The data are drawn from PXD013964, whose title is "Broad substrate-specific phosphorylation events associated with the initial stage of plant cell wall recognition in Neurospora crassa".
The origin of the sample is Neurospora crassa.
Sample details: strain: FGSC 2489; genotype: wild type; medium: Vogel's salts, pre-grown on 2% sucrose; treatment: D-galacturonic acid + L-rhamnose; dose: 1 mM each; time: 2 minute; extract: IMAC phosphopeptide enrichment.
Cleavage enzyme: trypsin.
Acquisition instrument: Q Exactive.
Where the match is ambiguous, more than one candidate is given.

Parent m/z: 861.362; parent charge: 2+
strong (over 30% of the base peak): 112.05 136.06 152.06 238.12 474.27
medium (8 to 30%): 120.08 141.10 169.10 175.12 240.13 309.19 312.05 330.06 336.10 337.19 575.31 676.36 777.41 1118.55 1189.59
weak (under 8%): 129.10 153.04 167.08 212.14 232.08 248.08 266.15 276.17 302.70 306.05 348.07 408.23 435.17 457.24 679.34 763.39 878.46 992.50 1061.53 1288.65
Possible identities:
1. APS(ph)VAGS(ph)NTTTTPTTR - near certain
Share of listed intensity explained: 40%; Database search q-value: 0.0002; Taxon: Neurospora crassa
Explained peaks:
- y4, 474.27
- b3-H3PO4, 238.12
- y11-H3PO4, 1118.55
- b4-H3PO4, 337.19
- b2, 169.10
- a2, 141.10
- y12-H3PO4, 1189.59
- y7, 777.41
- y5, 575.31
- y6, 676.36
- y1, 175.12
- b3, 336.10
- y8, 878.46
- b5-H3PO4, 408.23
- y9, 992.50
- y13-H3PO4, 1288.65
- y4-NH3, 457.24
- y2, 276.17
- y10-H3PO4, 1061.53
- b4, 435.17